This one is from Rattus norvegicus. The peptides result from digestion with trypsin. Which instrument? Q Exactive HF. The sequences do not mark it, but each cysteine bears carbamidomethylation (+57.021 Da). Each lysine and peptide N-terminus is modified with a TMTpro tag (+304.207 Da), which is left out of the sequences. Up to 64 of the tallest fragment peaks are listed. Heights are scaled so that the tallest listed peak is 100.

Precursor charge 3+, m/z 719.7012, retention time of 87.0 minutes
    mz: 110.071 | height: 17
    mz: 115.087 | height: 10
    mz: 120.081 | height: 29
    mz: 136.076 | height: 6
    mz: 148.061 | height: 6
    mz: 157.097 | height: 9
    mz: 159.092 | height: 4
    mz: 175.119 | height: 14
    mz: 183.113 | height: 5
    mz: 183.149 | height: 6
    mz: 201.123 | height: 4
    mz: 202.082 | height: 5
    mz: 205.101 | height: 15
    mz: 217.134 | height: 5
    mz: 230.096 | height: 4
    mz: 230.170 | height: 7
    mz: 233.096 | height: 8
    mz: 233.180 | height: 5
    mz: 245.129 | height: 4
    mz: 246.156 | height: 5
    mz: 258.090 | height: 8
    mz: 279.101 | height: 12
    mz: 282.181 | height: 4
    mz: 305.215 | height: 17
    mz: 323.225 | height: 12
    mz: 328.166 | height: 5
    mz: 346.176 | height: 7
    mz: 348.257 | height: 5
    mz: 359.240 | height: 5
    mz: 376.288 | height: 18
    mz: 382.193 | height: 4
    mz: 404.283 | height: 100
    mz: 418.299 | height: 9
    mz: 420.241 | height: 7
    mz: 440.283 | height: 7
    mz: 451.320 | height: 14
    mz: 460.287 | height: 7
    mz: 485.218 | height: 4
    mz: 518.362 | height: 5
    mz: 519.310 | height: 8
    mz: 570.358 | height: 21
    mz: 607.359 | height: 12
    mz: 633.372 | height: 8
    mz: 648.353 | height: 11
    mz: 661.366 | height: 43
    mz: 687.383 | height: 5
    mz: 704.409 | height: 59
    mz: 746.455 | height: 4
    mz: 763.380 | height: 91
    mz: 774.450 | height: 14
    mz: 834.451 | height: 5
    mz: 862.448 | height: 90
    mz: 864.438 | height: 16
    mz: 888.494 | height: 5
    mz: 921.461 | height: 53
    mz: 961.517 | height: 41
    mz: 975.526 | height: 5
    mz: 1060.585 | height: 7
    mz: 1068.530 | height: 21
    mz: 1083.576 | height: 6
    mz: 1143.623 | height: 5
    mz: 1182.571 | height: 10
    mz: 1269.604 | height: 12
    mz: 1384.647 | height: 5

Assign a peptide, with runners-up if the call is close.
VPCLNSNFGCPFTLAR - 99%

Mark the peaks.
imm F (120.081), y1 (175.119), internal NS (202.082), internal PF-CO (217.134), internal PC-CO (230.096), internal PF (245.129), y2 (246.156), internal PC (258.090), tag ion (305.215), internal PFT-H2O (328.166), internal PFT (346.176), y3 (359.240), a1 (376.288), b1 (404.283), y4 (460.287), internal PCLN (485.218), y5 (607.359), a3 (633.372), b3 (661.366), y6-NH3 (687.383), y6 (704.409), a4 (746.455), b4 (774.450), y7 (864.438), b5 (888.494), y8 (921.461), b6 (975.526), y9 (1068.530), y10 (1182.571), y11 (1269.604)

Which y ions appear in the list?
y1, y2, y3, y4, y5, y6, y7, y8, y9, y10 and y11.

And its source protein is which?
F-box only protein 30 (Fbxo30, Q5XI67), residues 59 to 74.